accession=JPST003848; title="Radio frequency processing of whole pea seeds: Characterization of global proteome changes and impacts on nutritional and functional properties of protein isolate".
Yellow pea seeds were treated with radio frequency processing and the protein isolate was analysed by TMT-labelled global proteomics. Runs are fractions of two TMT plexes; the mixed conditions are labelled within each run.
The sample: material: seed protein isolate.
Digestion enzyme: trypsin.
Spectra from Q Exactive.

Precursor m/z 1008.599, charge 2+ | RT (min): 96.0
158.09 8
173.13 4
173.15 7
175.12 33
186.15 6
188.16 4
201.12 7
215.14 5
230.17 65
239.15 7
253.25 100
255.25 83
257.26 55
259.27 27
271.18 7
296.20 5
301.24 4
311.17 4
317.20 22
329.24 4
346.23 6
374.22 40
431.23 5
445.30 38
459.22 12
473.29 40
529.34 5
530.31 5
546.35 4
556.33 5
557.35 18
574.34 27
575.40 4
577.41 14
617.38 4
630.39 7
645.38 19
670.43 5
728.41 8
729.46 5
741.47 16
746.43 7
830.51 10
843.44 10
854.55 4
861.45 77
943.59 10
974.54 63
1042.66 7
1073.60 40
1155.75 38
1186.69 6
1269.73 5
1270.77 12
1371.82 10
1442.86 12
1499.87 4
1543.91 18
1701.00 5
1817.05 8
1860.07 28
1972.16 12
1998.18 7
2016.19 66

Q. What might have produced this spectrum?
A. [TMT6plex]-SGVTATDLVLTVTQILR (prob. 99%)

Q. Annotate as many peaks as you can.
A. 158.09 y1-NH3 | 173.13 internal-VT-CO | 175.12 y1 | 201.12 internal-VT | 215.14 internal-LT | 230.17 whole tag | 271.18 y2-NH3 | 317.20 b1 | 346.23 a2 | 374.22 b2 | 445.30 a3 | 473.29 b3 | 529.34 y4 | 546.35 a4 | 556.33 b4-H2O | 574.34 b4 | 617.38 a5 | 630.39 y5 | 645.38 b5 | 728.41 b6-H2O | 729.46 y6 | 746.43 b6 | 830.51 y7 | 843.44 b7-H2O | 861.45 b7 | 943.59 y8 | 974.54 b8 | 1042.66 y9 | 1073.60 b9 | 1155.75 y10 | 1186.69 b10 | 1269.73 b11-H2O | 1270.77 y11 | 1371.82 y12 | 1442.86 y13 | 1543.91 y14 | 2016.19 p

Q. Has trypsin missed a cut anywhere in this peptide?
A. None present.

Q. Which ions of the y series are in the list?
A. y1, y4, y5, y6, y7, y8, y9, y10, y11, y12, y13 and y14.